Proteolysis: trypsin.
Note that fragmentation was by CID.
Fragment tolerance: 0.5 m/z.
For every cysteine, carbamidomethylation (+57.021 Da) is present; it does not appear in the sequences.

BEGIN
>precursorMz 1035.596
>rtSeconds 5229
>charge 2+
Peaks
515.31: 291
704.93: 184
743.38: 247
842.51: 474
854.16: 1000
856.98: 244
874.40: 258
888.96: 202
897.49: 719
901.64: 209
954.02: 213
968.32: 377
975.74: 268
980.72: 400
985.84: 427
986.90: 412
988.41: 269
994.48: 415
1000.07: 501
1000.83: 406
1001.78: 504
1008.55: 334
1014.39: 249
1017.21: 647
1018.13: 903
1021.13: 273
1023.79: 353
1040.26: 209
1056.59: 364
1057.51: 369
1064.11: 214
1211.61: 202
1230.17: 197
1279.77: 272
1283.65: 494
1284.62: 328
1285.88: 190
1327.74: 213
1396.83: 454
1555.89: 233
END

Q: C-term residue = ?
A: K (lysine).

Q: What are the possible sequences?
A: IYSPNVLNITLVDLPGITK - almost certain

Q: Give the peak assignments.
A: y5 at 515.31, y7 at 743.38, y8 at 842.51, y10 at 1056.59, y12 at 1283.65, y13 at 1396.83, y16^2+ at 854.16, y17^2+ at 897.49, b8 at 901.64, b12 at 1327.74, b14 at 1555.89, b11-17 at 1211.61, y12 13C at 1284.62

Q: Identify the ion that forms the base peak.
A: m/z 854.16 is y16^2+: the last 16 residues (PNVLNITLVDLPGITK), charge 2+.